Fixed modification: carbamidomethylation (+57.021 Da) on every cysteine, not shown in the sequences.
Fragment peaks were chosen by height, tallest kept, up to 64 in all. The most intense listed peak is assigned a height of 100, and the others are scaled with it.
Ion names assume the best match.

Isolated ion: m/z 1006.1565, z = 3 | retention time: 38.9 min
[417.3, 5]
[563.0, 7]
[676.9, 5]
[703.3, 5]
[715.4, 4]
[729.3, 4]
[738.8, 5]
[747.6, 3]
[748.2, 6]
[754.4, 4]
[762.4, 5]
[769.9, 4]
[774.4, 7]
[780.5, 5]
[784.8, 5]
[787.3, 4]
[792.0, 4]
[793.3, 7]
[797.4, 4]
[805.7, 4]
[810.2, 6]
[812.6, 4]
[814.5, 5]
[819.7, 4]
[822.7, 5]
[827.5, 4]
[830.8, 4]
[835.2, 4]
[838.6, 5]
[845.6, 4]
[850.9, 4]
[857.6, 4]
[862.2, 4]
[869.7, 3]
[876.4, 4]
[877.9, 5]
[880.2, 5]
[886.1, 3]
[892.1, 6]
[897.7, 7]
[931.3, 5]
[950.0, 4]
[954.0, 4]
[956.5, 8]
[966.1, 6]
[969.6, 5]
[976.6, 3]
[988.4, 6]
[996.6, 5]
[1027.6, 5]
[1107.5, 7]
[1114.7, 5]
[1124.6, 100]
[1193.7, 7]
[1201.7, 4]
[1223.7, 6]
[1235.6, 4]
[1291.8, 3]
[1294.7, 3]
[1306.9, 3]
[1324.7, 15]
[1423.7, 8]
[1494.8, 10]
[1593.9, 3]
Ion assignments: y9 = 1124.6, y11 = 1324.7, b14 = 1494.8, y12 or b13 = 1423.7, y7 = 956.5, b17++ = 897.7, y9-NH3 = 1107.5, b11 = 1193.7, y10 = 1223.7, y8 = 1027.6, b7 = 780.5, y3 = 417.3, y15++ = 862.2, b12 = 1294.7
Proposed sequence: STAEDYLGEKVTEAVVTVPAYFNDNQR
Confidence: 99%
Competing matches: none

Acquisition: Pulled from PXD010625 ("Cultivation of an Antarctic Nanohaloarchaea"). Experimental condition: run type: fraction series; organism: Candidatus Nanohaloarchaeum antarcticus with Halorubrum lacusprofundi (enrichment co-culture); material: cells (whole cell protein extract); extract: SDS-PAGE gel slice, in-gel trypsin digest; fraction: gel slice 95-175 kDa. The protein sample was treated with trypsin for digestion. Source instrument: Orbitrap Fusion Lumos. Low-resolution MS/MS; allow 0.5 m/z on fragment masses.